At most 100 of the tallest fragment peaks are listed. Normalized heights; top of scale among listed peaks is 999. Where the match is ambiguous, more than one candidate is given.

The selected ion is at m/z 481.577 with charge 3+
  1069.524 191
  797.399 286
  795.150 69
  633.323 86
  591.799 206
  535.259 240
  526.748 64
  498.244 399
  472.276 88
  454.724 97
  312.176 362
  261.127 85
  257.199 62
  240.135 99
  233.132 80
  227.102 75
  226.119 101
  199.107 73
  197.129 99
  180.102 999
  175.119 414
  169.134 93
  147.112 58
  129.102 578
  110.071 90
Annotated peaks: 175.12 y1+ +R; 312.18 y2+ +H; 498.24 y4+ +GE; 797.40 y7+ +GNK; 1069.52 y10+ +GSQ; 535.26 y10++; 591.80 y11++ +L; 261.13 b2+ +IM[+15.9949]; 454.72 y8-NH3++; 526.75 y10-NH3++; 197.13 b2-CH4SO+; 233.13 a2+; 110.07 H immonium
Interpretation: IM[+15.9949]LGSQGNKGEHR
Confidence: 99%
Could also be: none
Modified residues: oxidation on M2; Monoisotopic mass: 1441.7096 Da; Matched intensity: 52%; Bonds covered: 6 of 12; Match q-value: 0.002; Protein's organism: Dreissena polymorpha; Observed mass: 1441.709 Da; Order taken from the database: I1-M2, G4-Q6, G7-K9, G10-E11

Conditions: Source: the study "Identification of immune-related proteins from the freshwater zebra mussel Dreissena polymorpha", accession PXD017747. Sample source (organism): Dreissena polymorpha. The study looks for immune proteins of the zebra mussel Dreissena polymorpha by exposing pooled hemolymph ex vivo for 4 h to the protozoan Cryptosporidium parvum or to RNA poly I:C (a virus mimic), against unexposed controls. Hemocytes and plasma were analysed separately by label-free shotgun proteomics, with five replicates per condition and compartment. Protease for the digest: trypsin. The instrument was Q Exactive HF.